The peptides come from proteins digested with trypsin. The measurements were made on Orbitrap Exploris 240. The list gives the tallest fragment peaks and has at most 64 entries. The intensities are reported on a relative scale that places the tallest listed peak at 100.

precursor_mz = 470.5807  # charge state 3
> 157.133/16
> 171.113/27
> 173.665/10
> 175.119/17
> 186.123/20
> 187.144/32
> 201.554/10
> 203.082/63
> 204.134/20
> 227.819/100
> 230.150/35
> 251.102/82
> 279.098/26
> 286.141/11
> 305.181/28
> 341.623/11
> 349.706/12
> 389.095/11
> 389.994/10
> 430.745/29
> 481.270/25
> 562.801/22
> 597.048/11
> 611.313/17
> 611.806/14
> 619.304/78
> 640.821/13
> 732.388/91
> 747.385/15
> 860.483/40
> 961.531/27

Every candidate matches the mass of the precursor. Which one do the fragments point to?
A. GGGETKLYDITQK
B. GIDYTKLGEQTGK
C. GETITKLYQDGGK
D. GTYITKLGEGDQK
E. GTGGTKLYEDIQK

B (GIDYTKLGEQTGK).

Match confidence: secure, 99%
Peaks accounted for: 171.11 [b2+], 186.12 [y2-H2O+], 204.13 [y2+], 230.15 [int TK], 251.10 [int DY-CO], 279.10 [int DY], 286.14 [b3+], 305.18 [y3+], 430.75 [y8++], 481.27 [y9++], 562.80 [y10++], 611.31 [y11-H2O++], 611.81 [y11-NH3++], 619.30 [y6+], 732.39 [y7+], 860.48 [y8+], 961.53 [y9+]